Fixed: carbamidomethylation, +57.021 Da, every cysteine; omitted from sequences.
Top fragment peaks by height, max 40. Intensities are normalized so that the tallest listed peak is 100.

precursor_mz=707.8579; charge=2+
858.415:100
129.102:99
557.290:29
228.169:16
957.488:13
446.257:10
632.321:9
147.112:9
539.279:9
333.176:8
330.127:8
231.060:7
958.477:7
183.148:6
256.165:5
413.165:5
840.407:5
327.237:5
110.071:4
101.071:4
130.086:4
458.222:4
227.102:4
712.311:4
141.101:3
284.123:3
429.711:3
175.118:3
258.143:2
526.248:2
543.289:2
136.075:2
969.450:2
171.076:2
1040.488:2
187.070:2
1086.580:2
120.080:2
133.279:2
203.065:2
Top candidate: no peptide assigned
Measured neutral mass: 1413.701 Da

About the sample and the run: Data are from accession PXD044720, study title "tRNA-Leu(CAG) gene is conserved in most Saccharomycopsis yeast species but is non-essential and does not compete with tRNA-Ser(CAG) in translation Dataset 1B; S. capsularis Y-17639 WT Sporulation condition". The specimen is from Saccharomycopsis capsularis. The study asks whether the conserved tRNA-Leu(CAG) gene in Saccharomycopsis yeasts contributes to translation of CUG codons as leucine, particularly in sporulation genes. This dataset holds proteomic peak lists from wild-type S. capsularis grown under sporulation conditions, used to detect the amino acid at CUG codon sites. Experimental condition: strain: Y-17639; genotype: wild type; material: cells; medium: YM agar; time: 24 days; condition: sporulation. Proteins were proteolysed with trypsin. The mass spectrometer used for acquisition was Q Exactive. Multiply charged fragments may be listed at their singly charged m/z, since the data were charge-deconvoluted.